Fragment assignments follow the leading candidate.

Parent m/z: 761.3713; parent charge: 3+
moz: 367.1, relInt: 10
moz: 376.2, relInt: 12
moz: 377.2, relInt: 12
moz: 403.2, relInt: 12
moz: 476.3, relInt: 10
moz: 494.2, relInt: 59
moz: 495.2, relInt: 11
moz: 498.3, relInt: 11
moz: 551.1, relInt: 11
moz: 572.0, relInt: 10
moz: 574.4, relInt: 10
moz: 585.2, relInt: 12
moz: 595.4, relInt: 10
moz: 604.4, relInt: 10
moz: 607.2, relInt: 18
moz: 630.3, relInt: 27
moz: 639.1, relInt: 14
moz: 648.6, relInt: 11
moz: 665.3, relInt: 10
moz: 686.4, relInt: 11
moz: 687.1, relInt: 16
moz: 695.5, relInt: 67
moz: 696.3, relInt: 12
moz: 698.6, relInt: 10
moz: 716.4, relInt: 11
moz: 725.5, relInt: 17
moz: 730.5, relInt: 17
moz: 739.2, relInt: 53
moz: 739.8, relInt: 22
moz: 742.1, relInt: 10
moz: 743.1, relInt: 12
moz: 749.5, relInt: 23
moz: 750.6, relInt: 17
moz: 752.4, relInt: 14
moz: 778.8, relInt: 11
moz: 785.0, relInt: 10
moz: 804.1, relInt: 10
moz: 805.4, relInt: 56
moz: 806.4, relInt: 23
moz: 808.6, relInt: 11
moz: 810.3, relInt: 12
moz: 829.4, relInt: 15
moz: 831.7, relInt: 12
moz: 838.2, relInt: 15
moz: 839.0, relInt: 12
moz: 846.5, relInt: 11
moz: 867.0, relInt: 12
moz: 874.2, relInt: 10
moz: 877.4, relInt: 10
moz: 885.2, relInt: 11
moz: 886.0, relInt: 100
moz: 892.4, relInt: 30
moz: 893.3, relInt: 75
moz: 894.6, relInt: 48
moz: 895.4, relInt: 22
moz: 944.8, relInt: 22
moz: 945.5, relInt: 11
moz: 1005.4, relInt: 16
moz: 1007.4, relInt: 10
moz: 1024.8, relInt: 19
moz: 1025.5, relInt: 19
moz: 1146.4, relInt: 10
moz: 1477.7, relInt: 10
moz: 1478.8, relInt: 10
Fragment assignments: 494.2 (y4), 607.2 (y5 +L), 805.4 (y7 +PT), 403.2 (y7^2), 892.4 (y8 +S), 1005.4 (y9 +L), 695.5 (y13^2), 665.3 (b3 +[TMT6plex]-DC[Carbamidomethyl]C[Carbamidomethyl]), 893.3 (b5 +VE), 1477.7 (b11), 739.2 (b11^2), 894.6 (b14^2 +PTL), 630.3 (b9-H2O^2), 778.8 (b12-H2O^2), 829.4 (b13-H2O^2), 886.0 (b14-H2O^2), 495.2 (y4 M+1), 806.4 (y7 M+1), 1478.8 (b11 M+1)
Possible sequences: {"[TMT6plex]-DC[Carbamidomethyl]C[Carbamidomethyl]VEPGTELSPTLPHQL": "90%"}
Elemental formula: C94[13C]4H157N24[15N]O33S2
Calculated mass: 2281.0922 Da
Explained intensity: 53%
Bonds covered: 7 of 17
Source protein: Calcium/calmodulin-dependent protein kinase type 1 (CAMK1, Q14012)
Position in protein: 353-370
Precursor neutral mass: 2281.092 Da
Order not fixed by the main ion series: D1-C3, V4-E5, P6-E9, P12-T13, P15-L18

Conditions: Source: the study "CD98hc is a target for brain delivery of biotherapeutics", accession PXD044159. Taxon: Homo sapiens. Proteolysis: trypsin. MS/MS on Orbitrap Fusion, fragmentation by CID. Fragments were measured at unit resolution, so match them within 0.5 m/z.